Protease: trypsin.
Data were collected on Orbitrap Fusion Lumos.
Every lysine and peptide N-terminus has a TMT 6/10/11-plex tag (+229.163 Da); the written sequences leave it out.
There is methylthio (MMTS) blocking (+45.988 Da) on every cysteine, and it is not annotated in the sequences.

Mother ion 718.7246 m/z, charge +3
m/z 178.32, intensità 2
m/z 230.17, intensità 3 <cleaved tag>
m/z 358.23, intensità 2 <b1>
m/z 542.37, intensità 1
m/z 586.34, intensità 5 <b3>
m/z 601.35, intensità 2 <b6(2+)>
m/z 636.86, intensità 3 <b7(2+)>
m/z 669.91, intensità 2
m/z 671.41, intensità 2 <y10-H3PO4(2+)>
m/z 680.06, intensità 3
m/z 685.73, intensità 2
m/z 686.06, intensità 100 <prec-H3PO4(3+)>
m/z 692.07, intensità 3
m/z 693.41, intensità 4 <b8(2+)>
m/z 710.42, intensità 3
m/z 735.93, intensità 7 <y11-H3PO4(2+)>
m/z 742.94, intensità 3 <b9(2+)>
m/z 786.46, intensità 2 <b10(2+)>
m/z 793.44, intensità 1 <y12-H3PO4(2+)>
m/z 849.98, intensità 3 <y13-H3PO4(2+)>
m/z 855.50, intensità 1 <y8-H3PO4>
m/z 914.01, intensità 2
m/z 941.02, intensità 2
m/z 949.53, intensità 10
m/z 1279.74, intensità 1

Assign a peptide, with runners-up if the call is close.
QLDEKEALVSQLS[Phospho]R, probability 85% or QLDEKEALVS[Phospho]QLSR, probability 15%

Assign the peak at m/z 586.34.
The peak at m/z 586.34 belongs to b3, i.e. the first 3 residues (QLD), charge 1+.

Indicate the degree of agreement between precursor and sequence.
Against the calculated m/z of 718.7239, the error is +1.0 ppm.

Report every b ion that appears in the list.
b1, b3, b6, b7, b8, b9 and b10.